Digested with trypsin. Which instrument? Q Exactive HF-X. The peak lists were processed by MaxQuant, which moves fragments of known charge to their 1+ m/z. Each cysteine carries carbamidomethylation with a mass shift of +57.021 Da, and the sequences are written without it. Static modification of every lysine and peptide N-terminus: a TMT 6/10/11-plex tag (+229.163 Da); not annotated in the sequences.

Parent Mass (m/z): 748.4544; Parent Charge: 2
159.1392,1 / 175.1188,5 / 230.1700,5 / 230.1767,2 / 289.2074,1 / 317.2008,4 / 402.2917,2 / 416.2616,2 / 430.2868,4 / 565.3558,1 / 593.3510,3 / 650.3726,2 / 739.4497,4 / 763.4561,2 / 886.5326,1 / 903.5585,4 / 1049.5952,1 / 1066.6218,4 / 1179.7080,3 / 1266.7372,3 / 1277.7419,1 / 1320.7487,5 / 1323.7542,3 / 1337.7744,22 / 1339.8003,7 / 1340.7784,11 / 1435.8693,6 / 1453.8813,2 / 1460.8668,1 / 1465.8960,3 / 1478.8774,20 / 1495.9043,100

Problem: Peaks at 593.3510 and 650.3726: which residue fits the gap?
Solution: gap=57.0216; residue=glycine (G); residue mass=57.0215

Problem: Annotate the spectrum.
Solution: 175.1188 y1; 230.1700 whole tag; 289.2074 a1; 317.2008 b1; 402.2917 a2; 430.2868 b2; 565.3558 a3; 593.3510 b3; 650.3726 b4; 739.4497 prec-H2O^2; 763.4561 b5; 886.5326 y7-NH3; 903.5585 y7; 1049.5952 y8-NH3; 1066.6218 y8; 1179.7080 y9; 1495.9043 prec

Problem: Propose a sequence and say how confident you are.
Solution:
  SLYGLGGSKR, probability 99%

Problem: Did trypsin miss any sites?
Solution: 1: after K9.

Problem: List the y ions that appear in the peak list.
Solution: y1, y7, y8 and y9.

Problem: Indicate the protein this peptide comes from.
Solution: Keratin, type II cytoskeletal 6A (KRT6A, P02538), residues 60 to 69; number of other genes with the same peptide: 2.